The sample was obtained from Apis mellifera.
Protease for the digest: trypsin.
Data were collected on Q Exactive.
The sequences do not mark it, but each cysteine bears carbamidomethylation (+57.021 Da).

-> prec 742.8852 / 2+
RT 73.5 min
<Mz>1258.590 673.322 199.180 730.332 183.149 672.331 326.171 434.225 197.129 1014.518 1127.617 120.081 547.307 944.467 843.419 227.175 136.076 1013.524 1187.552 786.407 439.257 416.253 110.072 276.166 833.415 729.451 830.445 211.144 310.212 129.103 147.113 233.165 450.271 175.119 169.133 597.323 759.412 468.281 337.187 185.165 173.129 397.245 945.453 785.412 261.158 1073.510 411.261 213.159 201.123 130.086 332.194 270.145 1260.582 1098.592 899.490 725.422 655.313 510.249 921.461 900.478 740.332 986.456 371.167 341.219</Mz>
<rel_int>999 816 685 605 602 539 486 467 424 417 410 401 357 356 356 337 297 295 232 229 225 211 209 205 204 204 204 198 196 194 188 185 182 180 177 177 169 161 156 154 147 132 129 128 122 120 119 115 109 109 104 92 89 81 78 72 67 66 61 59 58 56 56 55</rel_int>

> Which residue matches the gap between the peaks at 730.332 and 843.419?
Between the peaks lies a gap of 113.087, matching leucine or isoleucine (L/I), for which the residue mass is 113.084.

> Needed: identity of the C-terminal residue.
R (arginine).

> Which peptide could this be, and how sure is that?
  LIANETLGYFMGR (0.99)

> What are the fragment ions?
175.119: y1
510.249: y4
730.332: y6
843.419: y7
944.467: y8
1073.510: y9
1187.552: y10
1258.590: y11
227.175: b2
199.180: a2
120.081: F immonium
136.076: Y immonium
Probably mixed in: FIPIDILPNEAGGK, charge 2, m/z 742.41; its peaks: y1 147.113, b2 261.158, y4 332.194, y7 672.331, y8 785.412, y10 1013.524